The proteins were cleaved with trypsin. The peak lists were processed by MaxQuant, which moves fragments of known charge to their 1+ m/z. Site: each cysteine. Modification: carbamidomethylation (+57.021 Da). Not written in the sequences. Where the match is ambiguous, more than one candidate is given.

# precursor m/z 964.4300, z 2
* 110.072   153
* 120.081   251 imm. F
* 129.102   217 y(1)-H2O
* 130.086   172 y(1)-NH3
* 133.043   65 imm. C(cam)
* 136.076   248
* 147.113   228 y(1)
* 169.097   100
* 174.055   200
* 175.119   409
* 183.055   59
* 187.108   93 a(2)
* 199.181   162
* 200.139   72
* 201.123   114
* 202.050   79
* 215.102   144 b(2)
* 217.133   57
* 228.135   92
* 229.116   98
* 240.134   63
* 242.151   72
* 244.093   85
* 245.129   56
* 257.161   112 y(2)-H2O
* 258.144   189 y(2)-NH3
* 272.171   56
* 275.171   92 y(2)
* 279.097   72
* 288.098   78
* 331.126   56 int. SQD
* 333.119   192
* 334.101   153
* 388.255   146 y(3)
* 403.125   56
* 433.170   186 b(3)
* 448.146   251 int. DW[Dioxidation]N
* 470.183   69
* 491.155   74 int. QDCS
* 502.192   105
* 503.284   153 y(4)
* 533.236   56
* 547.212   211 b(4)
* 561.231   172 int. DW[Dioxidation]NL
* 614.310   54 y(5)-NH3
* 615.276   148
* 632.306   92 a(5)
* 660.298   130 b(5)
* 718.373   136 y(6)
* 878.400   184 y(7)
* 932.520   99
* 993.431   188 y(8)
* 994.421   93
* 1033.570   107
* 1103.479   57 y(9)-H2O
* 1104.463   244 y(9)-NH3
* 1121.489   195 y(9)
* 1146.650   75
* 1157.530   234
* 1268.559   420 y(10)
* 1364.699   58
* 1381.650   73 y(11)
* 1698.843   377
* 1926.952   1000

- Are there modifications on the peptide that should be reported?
  Yes, it carries dioxidation on W3.

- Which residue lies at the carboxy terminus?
  Lysine (K).

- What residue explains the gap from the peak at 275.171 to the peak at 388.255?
  A residue mass of 113.084, that of leucine or isoleucine (L/I), matches the observed gap of 113.084.

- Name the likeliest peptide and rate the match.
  {"VDW[Dioxidation]NLFQDCSQDLQK": 0.90}

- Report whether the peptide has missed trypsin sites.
  None present.

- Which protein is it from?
  Uncharacterized protein LOC118279006 (LOC118279006, A0A9R0F3W3, Spodoptera frugiperda), residues 1786 to 1800.

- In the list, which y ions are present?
  y1, y2, y3, y4, y6, y7, y8, y9, y10 and y11.